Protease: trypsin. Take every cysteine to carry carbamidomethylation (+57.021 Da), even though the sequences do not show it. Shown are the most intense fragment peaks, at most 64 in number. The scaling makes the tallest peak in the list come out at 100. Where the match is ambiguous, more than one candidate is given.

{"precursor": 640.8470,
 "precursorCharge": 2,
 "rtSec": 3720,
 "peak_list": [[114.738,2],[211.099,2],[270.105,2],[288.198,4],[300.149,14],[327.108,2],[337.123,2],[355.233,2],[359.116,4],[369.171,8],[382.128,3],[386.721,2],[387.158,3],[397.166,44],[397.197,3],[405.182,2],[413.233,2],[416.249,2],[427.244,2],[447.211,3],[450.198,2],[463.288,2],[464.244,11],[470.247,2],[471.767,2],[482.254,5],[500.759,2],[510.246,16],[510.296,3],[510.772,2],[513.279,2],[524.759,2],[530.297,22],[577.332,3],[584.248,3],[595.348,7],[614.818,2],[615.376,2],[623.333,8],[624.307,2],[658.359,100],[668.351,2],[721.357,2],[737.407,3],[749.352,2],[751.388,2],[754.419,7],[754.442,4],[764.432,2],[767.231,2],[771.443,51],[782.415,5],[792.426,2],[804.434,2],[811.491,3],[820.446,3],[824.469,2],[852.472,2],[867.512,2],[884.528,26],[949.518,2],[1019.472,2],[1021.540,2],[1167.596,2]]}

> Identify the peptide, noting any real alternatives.
(-17.03)-QVGELIQNQLR [0.99]

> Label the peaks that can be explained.
288.198  y2
369.171  a4
397.166  b4
413.233  int GELI
416.249  y3
482.254  a5
510.246  b5
513.279  y4-NH3
530.297  y4
623.333  b6
658.359  y5
751.388  b7
754.419  y6-NH3
771.443  y6
867.512  y7-NH3
884.528  y7

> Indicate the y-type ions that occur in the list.
y2, y3, y4, y5, y6 and y7.